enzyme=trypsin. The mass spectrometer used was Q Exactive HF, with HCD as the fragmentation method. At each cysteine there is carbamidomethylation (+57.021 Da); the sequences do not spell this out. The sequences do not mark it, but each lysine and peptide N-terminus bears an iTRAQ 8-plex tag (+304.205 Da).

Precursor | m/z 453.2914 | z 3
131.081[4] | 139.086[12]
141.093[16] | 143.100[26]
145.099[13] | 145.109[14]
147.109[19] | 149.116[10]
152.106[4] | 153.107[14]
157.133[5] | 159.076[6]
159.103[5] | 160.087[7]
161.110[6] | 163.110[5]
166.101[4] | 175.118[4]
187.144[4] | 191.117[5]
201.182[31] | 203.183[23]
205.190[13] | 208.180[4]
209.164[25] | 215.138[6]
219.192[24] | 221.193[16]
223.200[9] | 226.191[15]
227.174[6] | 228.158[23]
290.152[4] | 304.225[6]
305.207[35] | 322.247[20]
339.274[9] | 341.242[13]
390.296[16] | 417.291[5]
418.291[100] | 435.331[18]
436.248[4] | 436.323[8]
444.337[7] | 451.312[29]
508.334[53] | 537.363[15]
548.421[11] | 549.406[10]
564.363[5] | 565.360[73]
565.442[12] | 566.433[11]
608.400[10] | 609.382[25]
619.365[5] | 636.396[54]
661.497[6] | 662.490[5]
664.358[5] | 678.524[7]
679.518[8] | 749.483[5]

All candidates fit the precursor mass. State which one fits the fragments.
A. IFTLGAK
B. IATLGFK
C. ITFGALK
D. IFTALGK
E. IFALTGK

E, IFALTGK.

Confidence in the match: 99%
Peak labels: intact tag at 305.207, a1 at 390.296, b1 at 418.291, y1 at 451.312, y2 at 508.334, a2 at 537.363, b2 at 565.360, a3 at 608.400, y3 at 609.382, b3 at 636.396, b4 at 749.483